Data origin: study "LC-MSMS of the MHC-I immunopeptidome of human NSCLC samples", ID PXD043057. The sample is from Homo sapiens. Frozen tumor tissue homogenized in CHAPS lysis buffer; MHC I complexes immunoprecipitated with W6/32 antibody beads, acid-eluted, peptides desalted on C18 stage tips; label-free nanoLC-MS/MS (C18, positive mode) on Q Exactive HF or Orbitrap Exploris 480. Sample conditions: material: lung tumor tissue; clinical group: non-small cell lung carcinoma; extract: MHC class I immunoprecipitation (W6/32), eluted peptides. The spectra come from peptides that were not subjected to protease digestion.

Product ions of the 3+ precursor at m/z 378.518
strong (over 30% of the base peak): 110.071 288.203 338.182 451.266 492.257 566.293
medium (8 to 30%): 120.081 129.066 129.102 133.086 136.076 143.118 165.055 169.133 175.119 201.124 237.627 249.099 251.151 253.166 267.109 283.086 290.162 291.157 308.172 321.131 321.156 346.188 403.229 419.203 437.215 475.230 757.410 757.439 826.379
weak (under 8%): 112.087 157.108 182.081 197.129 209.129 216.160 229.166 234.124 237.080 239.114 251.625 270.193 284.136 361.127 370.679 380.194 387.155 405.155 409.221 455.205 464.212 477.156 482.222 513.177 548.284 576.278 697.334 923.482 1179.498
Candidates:
- GLHEMDIRY - 0.99
PTMs: none | Calculated monoisotopic mass: 1132.5335 Da | Share of listed intensity explained: 55% | Bonds covered: 7 of 8 | Protein: Filamin-A (FLNA, P21333) | Residues: 1838-1846 | Taxon: Homo sapiens | Observed mass: 1132.532 Da | Order taken from the database: G1-L2
Marked peaks:
182.08 → y1
338.18 → y2
451.27 → y3
566.29 → y4
697.33 → y5
826.38 → y6
482.22 → y7^2
308.17 → b3
437.22 → b4
321.16 → y2-17
548.28 → y4-18
290.16 → b3-18
419.20 → b4-18
143.12 → a2
409.22 → a4
239.11 → int HE-28
249.10 → int HE-18
251.15 → int LH
267.11 → int HE
270.19 → int IR
380.19 → int LHE
513.18 → int HEMD
110.07 → H immonium
112.09 → R-17 immonium
136.08 → Y immonium